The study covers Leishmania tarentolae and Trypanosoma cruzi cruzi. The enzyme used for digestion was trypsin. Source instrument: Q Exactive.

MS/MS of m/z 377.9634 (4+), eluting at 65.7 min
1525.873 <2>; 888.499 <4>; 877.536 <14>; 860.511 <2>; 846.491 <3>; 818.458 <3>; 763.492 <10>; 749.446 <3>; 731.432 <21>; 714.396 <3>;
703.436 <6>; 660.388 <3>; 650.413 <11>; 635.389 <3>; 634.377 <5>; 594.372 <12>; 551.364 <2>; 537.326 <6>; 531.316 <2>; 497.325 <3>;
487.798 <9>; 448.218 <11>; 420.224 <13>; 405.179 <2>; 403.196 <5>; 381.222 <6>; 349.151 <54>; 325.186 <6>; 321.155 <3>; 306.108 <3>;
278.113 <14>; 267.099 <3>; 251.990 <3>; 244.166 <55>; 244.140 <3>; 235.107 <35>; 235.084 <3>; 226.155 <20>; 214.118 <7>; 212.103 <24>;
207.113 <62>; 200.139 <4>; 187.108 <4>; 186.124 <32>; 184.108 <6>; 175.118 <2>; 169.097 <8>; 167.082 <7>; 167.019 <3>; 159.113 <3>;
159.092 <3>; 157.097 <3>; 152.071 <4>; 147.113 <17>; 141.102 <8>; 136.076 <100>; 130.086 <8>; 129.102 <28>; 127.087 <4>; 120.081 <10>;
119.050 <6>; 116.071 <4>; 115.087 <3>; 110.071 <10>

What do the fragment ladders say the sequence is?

For the precursor at m/z 377.9634 in charge state 4+, the neutral mass is 1507.824 Da.

We read the y series from the C-terminus, starting from water plus a proton (19.018):
y1 147.113: +128.095 = K
y2 244.166: +97.053 = P
y3 381.222: +137.056 = H
y4 537.326: +156.104 = R
y5 650.413: +113.087 = L/I
y6 763.492: +113.079 = L/I
y7 877.536: +114.044 = N
Interval from the last y ion to the full peptide (MH+): 631.30 = a gap of unknown composition

From the N-terminus, the b series, with one proton (1.007) as its origin:
b2 235.107: +234.100 = possibly A + Y, or F + S, or H + P (order not shown)
b3 349.151: +114.044 = N
b4 448.218: +99.067 = V

Joining the ladders at b 448.218 and y 877.536: 184.09 = possibly P + S (order not shown)

Reading, N- to C-terminus: [234.100]NV[184.09]NLLRHPK (unresolved stretches are given as masses). Any L could be I.

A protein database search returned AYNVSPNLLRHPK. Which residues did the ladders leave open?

AY weighs 234.100, for the gap of 234.100.
SP weighs 184.085, for the gap of 184.09.
The whole peptide comes to 1507.826 Da, against 1507.824 measured.

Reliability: almost certain
Peak assignments: 136.076: immonium Y; 207.113: a2; 244.166: y2; 349.151: b3; 235.107: b2; 186.124: internal NV-CO; 129.102: y1-H2O; 212.103: internal PN; 731.432: internal PNLLRH; 226.155: y2-H2O; 147.113: y1; 278.113: internal YN; 877.536: y7; 420.224: a4; 594.372: internal PNLLR; 448.218: b4; 650.413: y5; 763.492: y6; 110.071: immonium H; 487.798: y8++; 130.086: y1-NH3; 169.097: internal VS-H2O; 214.118: internal NV; 381.222: y3; 537.326: y4; 325.186: internal PNL; 184.108: internal PN-CO; 187.108: internal VS; 321.155: a3; 159.113: internal VS-CO; 860.511: y7-NH3; 531.316: y9++